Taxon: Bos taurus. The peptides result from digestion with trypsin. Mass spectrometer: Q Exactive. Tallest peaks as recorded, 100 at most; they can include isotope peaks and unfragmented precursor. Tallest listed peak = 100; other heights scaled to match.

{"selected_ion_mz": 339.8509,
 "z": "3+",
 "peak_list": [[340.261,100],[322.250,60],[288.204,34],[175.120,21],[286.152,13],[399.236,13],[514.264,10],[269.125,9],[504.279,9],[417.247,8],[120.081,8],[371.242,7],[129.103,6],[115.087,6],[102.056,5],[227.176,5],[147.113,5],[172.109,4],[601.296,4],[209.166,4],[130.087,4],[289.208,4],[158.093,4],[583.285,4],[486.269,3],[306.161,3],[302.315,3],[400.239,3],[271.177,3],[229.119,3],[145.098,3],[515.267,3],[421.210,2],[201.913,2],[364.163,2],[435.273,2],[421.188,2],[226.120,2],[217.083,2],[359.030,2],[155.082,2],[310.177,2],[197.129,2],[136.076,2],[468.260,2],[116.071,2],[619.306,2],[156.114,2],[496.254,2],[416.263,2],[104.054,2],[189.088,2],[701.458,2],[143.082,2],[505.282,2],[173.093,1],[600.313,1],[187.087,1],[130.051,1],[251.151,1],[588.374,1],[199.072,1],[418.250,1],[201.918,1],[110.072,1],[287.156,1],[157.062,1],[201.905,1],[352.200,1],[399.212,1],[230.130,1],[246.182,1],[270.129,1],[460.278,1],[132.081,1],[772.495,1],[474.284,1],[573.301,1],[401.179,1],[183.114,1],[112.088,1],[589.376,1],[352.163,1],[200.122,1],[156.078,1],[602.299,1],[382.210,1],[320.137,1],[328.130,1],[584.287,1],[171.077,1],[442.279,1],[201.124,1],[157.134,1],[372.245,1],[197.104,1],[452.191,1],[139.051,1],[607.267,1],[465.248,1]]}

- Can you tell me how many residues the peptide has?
  8 residues in total.

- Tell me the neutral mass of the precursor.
  With 1.00728 as the proton mass, (m/z − 1.00728) × 3 = 1016.531 Da.

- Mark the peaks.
  y2 288.204, y1 175.120, y3-H2O 399.236, b4 514.264, y4 504.279, y3 417.247, a1 102.056, b5 601.296, y2 isotope 289.208, y1-NH3 158.093, b5-H2O 583.285, y4-H2O 486.269, y3-H2O isotope 400.239, y2-NH3 271.177, b4 isotope 515.267, b4-H2O 496.254, y4 isotope 505.282, y3 isotope 418.250, a5 573.301, immonium R-NH3 112.088, y3-H2O++ 200.122, b5 isotope 602.299, b5-H2O isotope 584.287

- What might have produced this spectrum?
  #1 EERVSELR: strong

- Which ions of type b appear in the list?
  b4 and b5.

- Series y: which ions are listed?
  y1, y2, y3 and y4.

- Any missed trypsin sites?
  1 altogether: after R3.

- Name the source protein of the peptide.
  Gamma-aminobutyric acid type B receptor subunit 1 (GABBR1, F1MF15), residues 906 to 913.